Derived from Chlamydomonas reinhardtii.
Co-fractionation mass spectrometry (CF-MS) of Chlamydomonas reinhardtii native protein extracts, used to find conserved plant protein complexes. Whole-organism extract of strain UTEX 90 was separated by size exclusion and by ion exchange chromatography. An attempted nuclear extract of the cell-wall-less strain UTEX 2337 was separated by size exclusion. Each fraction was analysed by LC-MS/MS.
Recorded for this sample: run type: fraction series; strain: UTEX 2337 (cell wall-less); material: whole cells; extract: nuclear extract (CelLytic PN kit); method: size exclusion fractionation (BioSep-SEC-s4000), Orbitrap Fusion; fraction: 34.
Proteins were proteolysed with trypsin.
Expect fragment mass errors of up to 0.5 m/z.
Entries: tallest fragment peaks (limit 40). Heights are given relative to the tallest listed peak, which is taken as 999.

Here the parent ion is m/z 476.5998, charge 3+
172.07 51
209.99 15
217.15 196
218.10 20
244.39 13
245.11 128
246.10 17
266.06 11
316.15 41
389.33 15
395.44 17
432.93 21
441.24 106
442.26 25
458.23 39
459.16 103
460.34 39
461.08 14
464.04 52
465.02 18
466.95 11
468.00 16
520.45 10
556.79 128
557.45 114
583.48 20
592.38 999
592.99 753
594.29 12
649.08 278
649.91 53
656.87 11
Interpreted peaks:
556.79	y9(2+)
592.38	y10(2+) +A
649.08	y11(2+) +L
432.93	y11(3+)
245.11	b2 +ML
316.15	b3 +A
583.48	y10-18(2+)
217.15	a2
Likeliest peptide: MLAWRPNGILTR
Confidence in the match: strong, 90%
Modifications: none
Molecular formula: C64H106N20O15S
Calculated monoisotopic mass: 1426.7867 Da
Bond coverage: 3 of 11
Source protein: Uncharacterized protein (CHLRE_14g616700v5, A0A2K3CXM6)
Position in protein: 466-477
Protein's organism: Chlamydomonas reinhardtii